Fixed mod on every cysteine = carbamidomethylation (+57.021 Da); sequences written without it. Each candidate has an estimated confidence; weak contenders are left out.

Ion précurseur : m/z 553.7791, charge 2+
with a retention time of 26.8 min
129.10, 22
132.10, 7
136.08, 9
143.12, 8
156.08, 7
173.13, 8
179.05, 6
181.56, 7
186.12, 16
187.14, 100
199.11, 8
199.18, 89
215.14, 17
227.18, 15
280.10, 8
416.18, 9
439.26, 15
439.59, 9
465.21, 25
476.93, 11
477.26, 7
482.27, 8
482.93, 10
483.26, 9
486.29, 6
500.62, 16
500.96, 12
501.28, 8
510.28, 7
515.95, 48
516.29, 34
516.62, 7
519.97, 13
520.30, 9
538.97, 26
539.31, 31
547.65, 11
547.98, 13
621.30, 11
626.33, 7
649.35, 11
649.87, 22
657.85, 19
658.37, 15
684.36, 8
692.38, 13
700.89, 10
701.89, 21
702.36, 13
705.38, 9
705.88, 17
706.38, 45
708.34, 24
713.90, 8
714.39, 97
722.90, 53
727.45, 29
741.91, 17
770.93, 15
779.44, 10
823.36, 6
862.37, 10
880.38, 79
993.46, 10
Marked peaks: y1 at 179.05, a2 at 199.18, b2 at 227.18, y2 at 280.10, y4 at 465.21, y6 at 621.30, y7 at 708.34, y8 at 823.36, y9-H2O at 862.37, y9 at 880.38, y10 at 993.46
Sequence: LIGDSGVGKTC
Probability: 99%
PTMs: only the fixed ones
Molecular formula: C45H79N13O17S
Precursor error: -0.1 ppm
Neutral mass: 1105.544 Da
Termini: one end was not made by the enzyme
Stretches of unproven order: G6-V7, G8-K9

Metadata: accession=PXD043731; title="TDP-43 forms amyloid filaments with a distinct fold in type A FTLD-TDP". Material from Homo sapiens was analysed. Digestion of the proteins employed chymotrypsin. Acquired on Orbitrap Eclipse with HCD.